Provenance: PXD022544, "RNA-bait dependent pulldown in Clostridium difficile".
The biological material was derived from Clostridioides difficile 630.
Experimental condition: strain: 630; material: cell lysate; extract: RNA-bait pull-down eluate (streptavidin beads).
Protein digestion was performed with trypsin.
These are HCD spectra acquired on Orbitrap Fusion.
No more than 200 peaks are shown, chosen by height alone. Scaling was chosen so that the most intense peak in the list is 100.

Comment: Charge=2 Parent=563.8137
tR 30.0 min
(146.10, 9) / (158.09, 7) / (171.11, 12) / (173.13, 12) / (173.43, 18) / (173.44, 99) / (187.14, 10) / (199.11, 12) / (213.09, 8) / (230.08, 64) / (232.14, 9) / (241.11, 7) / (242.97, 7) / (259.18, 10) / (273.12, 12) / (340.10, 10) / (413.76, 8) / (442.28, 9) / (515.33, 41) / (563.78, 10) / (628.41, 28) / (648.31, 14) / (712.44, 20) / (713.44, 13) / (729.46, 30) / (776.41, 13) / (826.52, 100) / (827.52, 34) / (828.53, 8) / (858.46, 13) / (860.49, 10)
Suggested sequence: GGDAPTLGILGR
Confidence: 0.99
Monoisotopic mass: 1125.6142 Da | Precursor error: -1.2 ppm | Intensity explained: 59% | Bond coverage: 6 of 11 | Protein match: DUF1177 domain-containing protein (CD630_07800, Q189X3) | Protein positions: 63-74 | Order not fixed by the main ion series: G1-D3, G8-L10, G11-R12
Peak annotations: 158.09 y1-NH3, 171.11 internal LG, 199.11 internal PT, 230.08 b3, 232.14 y2, 413.76 y8²⁺, 515.33 y5, 628.41 y6, 712.44 y7-NH3, 713.44 y7-NH3 isotope, 729.46 y7, 826.52 y8, 827.52 y8 isotope, 828.53 y8 2nd isotope